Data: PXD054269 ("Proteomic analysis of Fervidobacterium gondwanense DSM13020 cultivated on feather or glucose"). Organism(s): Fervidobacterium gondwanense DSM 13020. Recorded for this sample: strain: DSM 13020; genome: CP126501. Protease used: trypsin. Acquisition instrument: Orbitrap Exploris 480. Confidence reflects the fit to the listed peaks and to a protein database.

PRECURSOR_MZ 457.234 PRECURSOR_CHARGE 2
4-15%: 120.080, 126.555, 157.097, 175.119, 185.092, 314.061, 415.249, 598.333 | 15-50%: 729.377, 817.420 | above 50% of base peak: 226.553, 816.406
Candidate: PSMYIFR (very high)
Modified residues: none
Elemental formula: C43H64N10O10S
Calculated monoisotopic mass: 912.4528 Da
Matched intensity: 48%
Protein match: Beta-glucosidase/6-phospho-beta-glucosidase/beta-galactosidase (SAMN02745226_00405, A0A1M7S144)
Precursor neutral mass: 912.453 Da
Assignments: 816.406 (y6), 729.377 (y5), 598.333 (y4), 157.097 (a2), 185.092 (b2), 120.080 (imm. F), 175.119 (y1)